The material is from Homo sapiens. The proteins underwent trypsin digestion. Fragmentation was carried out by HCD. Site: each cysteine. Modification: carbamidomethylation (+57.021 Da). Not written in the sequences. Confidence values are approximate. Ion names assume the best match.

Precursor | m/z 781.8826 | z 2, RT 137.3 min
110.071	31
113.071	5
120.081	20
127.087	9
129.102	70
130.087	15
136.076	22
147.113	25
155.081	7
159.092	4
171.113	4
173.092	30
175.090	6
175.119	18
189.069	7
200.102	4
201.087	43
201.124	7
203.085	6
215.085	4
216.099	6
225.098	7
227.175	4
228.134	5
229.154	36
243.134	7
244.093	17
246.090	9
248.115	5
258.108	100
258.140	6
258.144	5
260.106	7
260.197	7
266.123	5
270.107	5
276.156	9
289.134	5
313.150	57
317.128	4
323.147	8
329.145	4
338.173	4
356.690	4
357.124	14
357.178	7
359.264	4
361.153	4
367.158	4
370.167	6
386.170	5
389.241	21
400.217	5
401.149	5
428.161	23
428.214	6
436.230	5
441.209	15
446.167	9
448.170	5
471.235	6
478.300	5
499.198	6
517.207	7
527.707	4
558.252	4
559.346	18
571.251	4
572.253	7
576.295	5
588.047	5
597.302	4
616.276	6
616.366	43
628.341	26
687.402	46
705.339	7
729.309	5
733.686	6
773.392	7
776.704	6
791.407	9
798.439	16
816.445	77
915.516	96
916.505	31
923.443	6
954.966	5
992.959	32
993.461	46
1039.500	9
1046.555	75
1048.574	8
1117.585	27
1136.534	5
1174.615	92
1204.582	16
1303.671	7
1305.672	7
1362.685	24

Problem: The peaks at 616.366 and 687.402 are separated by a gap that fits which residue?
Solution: The gap amounts to 71.036; the matching residue is alanine (A) at residue mass 71.037.

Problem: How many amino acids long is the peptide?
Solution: 16 residues in total.

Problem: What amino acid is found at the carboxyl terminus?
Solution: K, lysine.

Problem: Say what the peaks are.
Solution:
mz,ion
147.113,y1
276.156,y2
389.241,y3
559.346,y5
616.366,y6
687.402,y7
816.445,y8
915.516,y9
1046.555,y10
1117.585,y11
1174.615,y12
1362.685,y14
201.087,b2
258.108,b3
446.167,b5
517.207,b6
129.102,y1-H2O
130.087,y1-NH3
258.144,y2-H2O
798.439,y8-H2O
400.217,y8-NH3(2+)
428.161,b5-H2O
499.198,b6-H2O
729.309,b8-H2O
173.092,a2
171.113,int(GL)
175.090,int(AM-CO)
189.069,int(GM)
203.085,int(AM)
227.175,int(LL)
228.134,int(GGL)
243.134,int(LE)
246.090,int(GMG)
260.106,int(MGA)
317.128,int(GMGA)
357.178,int(VEAG)

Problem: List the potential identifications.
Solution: {"AEGMGAMVEAGGLLEK": "99%"}

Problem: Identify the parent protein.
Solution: Apolipoprotein B receptor (APOBR, Q0VD83), residues 865 to 880.

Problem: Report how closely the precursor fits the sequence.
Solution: The theoretical m/z is 781.8813, which gives an error of +1.7 ppm.

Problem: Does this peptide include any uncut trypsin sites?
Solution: None.

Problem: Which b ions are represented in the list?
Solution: b2, b3, b5 and b6.